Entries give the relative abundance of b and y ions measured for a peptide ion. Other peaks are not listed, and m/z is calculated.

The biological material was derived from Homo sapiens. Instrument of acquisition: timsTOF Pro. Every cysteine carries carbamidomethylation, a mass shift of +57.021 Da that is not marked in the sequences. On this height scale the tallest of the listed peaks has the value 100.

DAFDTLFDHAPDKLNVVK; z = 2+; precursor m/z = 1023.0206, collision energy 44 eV
334.140; 56 = b3
345.250; 65 = y3
449.167; 38 = b4
459.293; 19 = y4
550.214; 76 = b5
572.377; 36 = y5
663.298; 32 = b6
700.472; 22 = y6
810.367; 16 = b7
912.551; 19 = y8
1062.453; 100 = b9
1133.490; 70 = b10
1235.674; 41 = y11
1345.570; 38 = b12
1382.743; 16 = y12

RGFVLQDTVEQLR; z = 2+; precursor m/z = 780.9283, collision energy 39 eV
416.262; 21 = y3
460.267; 64 = b4
573.351; 40 = b5
644.373; 100 = y5
745.420; 57 = y6
816.436; 83 = b7
860.447; 100 = y7
917.484; 49 = b8
1016.552; 21 = b9
1101.590; 66 = y9
1386.738; 51 = b12
1404.748; 70 = y12

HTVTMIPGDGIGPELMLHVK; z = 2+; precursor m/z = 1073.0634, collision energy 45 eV
239.114; 34 = b2
338.182; 41 = b3
383.240; 33 = y3
439.230; 40 = b4
496.324; 55 = y4
570.270; 24 = b5
627.365; 17 = y5
683.354; 100 = b6
740.449; 20 = y6
780.407; 35 = b7
952.456; 8 = b9
966.544; 38 = y8
1023.566; 26 = y9
1179.583; 24 = b12
1193.671; 8 = y11
1462.772; 8 = y14

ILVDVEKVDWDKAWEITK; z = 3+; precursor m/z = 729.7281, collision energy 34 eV
227.175; 66 = b2
248.160; 82 = y2
326.244; 94 = b3
441.271; 78 = b4
490.287; 50 = y4
540.339; 40 = b5
588.806; 92 = y9 2+
646.320; 72 = y10 2+
676.366; 52 = y5
747.404; 44 = y6
759.901; 98 = y12 2+
797.477; 86 = b7
873.957; 26 = y14 2+
875.499; 20 = y7
931.470; 100 = y15 2+
981.004; 86 = y16 2+
1011.572; 22 = b9
1037.546; 58 = y17 2+
1291.632; 20 = y10

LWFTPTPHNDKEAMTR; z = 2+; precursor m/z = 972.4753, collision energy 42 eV
300.171; 81 = b2
478.244; 57 = y4
548.287; 96 = b4
607.287; 43 = y5
735.382; 31 = y6
746.387; 100 = b6
850.409; 34 = y7
964.452; 68 = y8
1198.563; 82 = y10
1396.664; 32 = y12

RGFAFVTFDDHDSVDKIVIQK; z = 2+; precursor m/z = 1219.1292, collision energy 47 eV
388.255; 100 = y3
432.235; 56 = b4
487.324; 48 = y4
600.408; 22 = y5
728.503; 76 = y6
843.530; 89 = y7
1029.630; 100 = y9
1156.542; 83 = b10

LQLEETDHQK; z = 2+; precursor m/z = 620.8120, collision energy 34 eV
242.150; 71 = b2
275.171; 30 = y2
355.234; 19 = b3
412.230; 60 = y3
484.277; 21 = b4
527.257; 21 = y4
628.305; 45 = y5
714.367; 28 = b6
757.348; 40 = y6
886.390; 93 = y7
966.453; 11 = b8
999.474; 100 = y8
1094.511; 9 = b9
1127.533; 28 = y9

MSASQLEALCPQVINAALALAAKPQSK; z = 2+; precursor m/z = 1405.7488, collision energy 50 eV
459.256; 63 = y4
505.208; 65 = b5
587.351; 100 = y5
729.425; 85 = y7
747.334; 40 = b7
818.371; 20 = b8
842.509; 32 = y8
931.455; 60 = b9
1091.486; 15 = b10
1097.668; 75 = y11